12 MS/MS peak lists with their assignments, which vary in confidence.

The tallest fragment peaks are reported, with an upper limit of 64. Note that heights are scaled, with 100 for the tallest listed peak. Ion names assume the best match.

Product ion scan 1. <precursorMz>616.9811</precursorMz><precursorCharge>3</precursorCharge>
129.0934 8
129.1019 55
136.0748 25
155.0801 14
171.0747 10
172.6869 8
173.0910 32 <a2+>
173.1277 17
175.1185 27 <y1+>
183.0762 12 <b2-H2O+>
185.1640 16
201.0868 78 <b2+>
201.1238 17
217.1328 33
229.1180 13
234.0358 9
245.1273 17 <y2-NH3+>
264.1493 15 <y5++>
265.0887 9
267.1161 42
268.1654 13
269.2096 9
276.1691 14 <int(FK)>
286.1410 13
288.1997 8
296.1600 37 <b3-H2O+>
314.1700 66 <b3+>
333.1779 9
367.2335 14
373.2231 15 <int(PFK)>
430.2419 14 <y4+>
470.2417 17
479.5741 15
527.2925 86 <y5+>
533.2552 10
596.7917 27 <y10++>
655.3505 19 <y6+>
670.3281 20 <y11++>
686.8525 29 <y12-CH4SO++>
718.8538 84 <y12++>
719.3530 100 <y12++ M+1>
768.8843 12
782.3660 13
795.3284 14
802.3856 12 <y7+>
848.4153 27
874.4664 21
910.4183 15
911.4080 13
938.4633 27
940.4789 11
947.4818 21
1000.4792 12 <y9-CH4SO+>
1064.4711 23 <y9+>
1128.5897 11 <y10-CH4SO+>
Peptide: EALVPFKDFM(ox)QPPASR
Probability correct: 0.99
Alternatives: none close
PTMs: oxidation on M10
From protein: Protein MON2 homolog (MON2, Q7Z3U7)
Species: Homo sapiens
Neutral mass: 1847.921 Da

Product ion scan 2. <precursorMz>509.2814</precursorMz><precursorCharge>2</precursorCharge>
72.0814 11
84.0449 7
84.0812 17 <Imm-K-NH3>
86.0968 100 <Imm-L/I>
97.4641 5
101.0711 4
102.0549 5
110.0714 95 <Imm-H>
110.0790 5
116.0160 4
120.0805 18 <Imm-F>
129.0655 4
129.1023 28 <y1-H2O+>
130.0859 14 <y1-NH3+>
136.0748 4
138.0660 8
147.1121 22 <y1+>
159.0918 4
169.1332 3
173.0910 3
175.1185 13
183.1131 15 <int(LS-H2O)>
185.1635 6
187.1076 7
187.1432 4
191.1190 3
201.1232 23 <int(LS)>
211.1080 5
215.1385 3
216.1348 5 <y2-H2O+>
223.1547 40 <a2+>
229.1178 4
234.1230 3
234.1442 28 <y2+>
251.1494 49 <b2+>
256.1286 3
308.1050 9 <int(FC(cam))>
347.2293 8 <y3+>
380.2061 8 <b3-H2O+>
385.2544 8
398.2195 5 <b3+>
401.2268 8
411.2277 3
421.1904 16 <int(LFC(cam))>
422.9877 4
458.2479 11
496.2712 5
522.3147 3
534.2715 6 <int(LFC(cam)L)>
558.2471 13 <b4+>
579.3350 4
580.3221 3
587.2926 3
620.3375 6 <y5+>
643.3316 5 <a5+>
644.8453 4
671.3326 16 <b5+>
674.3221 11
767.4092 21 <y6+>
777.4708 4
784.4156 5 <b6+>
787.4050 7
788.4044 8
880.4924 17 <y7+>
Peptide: HLFC(cam)LLSK
Probability correct: 0.99
Alternatives: none close
PTMs: carbamidomethylation on C4
From protein: tRNA (32-2'-O)-methyltransferase regulator THADA (THADA, Q6YHU6)
Species: Homo sapiens
Neutral mass: 1016.548 Da

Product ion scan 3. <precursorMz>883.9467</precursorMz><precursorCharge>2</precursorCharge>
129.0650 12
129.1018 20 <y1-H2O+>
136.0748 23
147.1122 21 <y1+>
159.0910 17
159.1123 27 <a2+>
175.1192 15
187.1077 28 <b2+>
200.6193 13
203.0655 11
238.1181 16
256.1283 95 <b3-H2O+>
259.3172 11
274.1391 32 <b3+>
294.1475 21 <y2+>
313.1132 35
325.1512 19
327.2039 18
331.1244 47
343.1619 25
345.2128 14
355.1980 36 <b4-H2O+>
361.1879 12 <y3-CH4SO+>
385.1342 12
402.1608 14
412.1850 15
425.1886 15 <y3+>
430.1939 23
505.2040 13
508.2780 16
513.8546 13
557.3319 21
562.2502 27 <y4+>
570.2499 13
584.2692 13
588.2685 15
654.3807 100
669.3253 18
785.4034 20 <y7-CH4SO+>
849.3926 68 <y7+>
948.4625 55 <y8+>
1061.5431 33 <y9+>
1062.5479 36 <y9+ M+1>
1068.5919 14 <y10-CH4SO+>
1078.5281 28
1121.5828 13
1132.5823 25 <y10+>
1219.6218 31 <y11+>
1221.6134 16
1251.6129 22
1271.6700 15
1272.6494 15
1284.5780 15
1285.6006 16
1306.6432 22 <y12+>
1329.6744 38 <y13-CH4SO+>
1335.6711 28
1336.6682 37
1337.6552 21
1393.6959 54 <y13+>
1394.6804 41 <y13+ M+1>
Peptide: VSSVSSSALVSSLHMM(ox)K at M+1
Probability correct: 0.85
Alternatives: VSSVSSSALVSSLHM(ox)MK at M+1, 0.10
The site of the modification is ambiguous.
PTMs: oxidation on M16
From protein: Coatomer subunit gamma-2 (COPG2, Q9UBF2)
Species: Homo sapiens
Neutral mass: 1765.879 Da (M+1 peak)

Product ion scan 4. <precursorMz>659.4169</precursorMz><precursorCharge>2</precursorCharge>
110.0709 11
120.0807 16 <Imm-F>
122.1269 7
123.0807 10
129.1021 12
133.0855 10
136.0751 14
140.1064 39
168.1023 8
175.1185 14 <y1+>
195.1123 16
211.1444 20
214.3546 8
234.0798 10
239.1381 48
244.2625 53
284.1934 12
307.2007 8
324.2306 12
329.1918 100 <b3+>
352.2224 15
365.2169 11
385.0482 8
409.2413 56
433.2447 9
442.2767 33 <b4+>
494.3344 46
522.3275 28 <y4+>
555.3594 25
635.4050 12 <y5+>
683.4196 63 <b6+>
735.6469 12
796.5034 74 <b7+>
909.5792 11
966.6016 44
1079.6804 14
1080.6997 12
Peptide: (ac)-GKTLKLIFSLR
Probability correct: 0.95
Alternatives: none close
PTMs: acetylation on the N-terminus
From protein: EPM2A-interacting protein 1 (EPM2AIP1, Q7L775)
Species: Homo sapiens
Neutral mass: 1316.819 Da

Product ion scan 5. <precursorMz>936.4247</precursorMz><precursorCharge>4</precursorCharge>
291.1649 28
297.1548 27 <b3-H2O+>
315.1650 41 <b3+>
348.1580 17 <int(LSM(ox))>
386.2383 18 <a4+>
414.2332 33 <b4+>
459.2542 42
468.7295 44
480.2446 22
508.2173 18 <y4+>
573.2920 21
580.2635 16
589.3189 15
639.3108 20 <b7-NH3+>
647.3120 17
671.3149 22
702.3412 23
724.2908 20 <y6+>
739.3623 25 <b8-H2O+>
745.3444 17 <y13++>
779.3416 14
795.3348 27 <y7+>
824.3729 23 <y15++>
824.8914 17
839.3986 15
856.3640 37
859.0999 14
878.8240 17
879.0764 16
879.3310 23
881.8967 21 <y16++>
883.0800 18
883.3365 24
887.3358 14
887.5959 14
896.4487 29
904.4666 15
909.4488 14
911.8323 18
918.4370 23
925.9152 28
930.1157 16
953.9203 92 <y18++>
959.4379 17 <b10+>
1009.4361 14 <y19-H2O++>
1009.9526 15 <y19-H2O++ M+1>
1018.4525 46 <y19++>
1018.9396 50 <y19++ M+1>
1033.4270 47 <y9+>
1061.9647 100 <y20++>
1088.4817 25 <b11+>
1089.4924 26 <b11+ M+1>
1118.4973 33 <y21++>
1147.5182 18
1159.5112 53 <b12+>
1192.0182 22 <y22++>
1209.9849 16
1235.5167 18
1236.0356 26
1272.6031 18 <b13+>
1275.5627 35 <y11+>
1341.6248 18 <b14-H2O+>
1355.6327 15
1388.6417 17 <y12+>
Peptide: VSQVGGQTSDEALSM(ox)LSEGSDASTIEIHTASESC(cam)NK at M+1
Probability correct: 0.99
Alternatives: none close
PTMs: oxidation on M15 and carbamidomethylation on C34
From protein: G-protein coupled receptor 143 (GPR143, P51810)
Species: Homo sapiens
Neutral mass: 3741.670 Da (M+1 peak)

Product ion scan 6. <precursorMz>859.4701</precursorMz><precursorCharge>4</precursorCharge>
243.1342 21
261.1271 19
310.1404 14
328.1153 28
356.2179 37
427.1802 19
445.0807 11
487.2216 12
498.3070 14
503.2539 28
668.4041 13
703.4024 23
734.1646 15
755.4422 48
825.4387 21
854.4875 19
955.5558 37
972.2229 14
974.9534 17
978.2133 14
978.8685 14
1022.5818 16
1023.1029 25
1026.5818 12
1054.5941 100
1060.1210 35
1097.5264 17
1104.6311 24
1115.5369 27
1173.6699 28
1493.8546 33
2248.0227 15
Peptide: not identified
Neutral mass: 3433.851 Da

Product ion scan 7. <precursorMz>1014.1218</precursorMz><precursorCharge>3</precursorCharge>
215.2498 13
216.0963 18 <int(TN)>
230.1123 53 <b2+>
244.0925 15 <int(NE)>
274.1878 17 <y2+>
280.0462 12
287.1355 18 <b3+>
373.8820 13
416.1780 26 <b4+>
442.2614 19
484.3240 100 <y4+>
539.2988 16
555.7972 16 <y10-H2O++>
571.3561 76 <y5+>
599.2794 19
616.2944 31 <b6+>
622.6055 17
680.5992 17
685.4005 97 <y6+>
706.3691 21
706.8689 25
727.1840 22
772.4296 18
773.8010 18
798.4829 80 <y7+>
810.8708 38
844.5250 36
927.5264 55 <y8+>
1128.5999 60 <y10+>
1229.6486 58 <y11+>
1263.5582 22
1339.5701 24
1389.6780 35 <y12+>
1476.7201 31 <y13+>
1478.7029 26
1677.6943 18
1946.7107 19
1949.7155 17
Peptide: TQGESISEQGSTDNESC(cam)TNSELNSPLVR at M+1
Probability correct: 0.99
Alternatives: none close
PTMs: carbamidomethylation on C17
From protein: Dual E2 ubiquitin-conjugating enzyme/E3 ubiquitin-protein ligase BIRC6 (BIRC6, Q9NR09)
Species: Homo sapiens
Neutral mass: 3039.344 Da (M+1 peak)

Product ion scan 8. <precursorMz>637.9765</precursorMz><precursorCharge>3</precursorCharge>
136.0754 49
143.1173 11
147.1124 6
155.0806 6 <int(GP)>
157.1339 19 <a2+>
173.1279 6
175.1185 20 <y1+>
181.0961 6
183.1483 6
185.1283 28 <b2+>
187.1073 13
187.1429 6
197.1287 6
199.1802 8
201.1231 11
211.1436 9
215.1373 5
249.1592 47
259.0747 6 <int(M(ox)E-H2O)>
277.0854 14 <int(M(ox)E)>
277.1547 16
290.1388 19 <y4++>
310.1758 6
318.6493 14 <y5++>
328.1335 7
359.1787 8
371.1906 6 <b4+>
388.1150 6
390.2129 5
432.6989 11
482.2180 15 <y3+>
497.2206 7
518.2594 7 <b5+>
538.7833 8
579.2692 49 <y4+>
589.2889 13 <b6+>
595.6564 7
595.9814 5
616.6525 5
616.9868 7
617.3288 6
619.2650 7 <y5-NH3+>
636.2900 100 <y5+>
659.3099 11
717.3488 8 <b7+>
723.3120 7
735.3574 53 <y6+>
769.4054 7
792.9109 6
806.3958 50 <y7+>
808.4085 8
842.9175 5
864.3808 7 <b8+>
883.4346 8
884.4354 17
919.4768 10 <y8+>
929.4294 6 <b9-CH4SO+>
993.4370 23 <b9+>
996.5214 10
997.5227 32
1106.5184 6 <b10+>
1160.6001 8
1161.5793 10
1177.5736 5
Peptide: LAADFAQM(ox)ELAVGPFC(cam)R
Probability correct: 0.99
Alternatives: none close
PTMs: oxidation on M8 and carbamidomethylation on C16
From protein: Conserved oligomeric Golgi complex subunit 5 (COG5, Q9UP83)
Species: Homo sapiens
Neutral mass: 1910.908 Da

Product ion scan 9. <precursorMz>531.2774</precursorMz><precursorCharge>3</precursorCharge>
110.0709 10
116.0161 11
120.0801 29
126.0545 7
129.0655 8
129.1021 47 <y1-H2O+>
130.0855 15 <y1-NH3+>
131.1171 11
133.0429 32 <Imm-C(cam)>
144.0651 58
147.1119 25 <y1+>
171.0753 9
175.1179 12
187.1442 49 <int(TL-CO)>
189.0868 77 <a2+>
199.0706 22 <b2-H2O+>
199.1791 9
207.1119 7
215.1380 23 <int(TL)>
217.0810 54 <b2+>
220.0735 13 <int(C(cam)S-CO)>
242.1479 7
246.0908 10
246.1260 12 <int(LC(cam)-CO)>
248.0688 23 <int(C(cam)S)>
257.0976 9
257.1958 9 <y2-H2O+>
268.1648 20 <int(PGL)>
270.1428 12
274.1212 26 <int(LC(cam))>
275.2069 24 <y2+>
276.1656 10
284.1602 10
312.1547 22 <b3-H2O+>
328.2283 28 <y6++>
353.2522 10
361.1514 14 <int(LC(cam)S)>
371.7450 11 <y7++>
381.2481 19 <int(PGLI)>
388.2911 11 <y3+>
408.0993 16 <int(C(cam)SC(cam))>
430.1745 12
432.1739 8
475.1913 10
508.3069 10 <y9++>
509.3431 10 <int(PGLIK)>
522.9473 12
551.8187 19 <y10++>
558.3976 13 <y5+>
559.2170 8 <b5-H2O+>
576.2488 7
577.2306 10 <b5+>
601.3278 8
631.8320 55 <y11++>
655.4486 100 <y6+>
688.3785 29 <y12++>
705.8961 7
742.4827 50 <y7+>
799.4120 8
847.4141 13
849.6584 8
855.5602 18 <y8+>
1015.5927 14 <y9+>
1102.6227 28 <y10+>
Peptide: DTLC(cam)SC(cam)LSPGLIKK
Probability correct: 0.99
Alternatives: none close
PTMs: carbamidomethylation on C4 and carbamidomethylation on C6
From protein: Fanconi anemia group A protein (FANCA, O15360)
Species: Homo sapiens
Neutral mass: 1590.810 Da

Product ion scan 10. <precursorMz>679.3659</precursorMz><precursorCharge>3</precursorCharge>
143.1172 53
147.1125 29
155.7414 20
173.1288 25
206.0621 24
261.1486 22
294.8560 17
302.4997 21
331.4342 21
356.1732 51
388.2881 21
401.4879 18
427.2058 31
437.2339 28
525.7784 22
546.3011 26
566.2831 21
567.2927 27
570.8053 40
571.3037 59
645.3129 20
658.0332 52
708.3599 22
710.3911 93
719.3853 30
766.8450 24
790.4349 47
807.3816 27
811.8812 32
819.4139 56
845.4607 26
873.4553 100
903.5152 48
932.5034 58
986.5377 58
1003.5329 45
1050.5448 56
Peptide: no reliable match
Neutral mass: 2035.076 Da

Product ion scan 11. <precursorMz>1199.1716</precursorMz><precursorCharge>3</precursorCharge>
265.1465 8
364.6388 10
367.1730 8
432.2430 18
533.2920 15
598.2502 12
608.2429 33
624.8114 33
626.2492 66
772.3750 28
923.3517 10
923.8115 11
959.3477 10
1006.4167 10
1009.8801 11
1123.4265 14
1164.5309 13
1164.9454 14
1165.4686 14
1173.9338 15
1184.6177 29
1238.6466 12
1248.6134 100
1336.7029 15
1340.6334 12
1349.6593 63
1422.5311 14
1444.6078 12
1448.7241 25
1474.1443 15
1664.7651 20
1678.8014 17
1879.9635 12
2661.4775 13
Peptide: not identified
Neutral mass: 3594.493 Da

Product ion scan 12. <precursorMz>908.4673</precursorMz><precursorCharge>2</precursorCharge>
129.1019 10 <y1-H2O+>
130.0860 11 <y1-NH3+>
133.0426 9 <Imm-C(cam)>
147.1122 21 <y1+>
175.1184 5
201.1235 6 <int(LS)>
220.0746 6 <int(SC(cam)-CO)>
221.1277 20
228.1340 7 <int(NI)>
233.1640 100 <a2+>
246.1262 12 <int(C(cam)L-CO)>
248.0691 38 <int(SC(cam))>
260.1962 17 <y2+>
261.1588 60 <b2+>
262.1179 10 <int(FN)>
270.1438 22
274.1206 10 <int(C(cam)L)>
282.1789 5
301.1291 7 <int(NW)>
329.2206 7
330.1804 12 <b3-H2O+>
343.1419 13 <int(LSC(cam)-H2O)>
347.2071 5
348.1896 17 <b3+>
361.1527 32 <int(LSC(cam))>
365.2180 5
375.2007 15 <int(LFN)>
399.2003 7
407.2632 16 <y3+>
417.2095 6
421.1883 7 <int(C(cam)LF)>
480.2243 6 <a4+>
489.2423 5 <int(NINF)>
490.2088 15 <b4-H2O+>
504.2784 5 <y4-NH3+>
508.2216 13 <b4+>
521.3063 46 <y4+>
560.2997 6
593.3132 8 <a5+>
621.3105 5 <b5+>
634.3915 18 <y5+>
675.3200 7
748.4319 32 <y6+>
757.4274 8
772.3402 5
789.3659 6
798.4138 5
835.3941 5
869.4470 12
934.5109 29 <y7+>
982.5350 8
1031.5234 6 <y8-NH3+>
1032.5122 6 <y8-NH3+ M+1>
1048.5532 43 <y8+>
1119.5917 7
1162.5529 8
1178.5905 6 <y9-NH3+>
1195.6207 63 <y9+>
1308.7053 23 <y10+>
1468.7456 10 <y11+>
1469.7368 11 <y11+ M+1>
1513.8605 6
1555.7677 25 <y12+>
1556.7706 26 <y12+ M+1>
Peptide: FLSC(cam)LFNWNINFIK
Probability correct: 0.99
Alternatives: none close
PTMs: carbamidomethylation on C4
From protein: Condensin-2 complex subunit G2 (NCAPG2, Q86XI2)
Species: Homo sapiens
Neutral mass: 1814.920 Da

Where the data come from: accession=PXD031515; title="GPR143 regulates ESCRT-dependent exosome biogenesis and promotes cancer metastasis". The sample was taken from Homo sapiens. Which instrument? Q Exactive.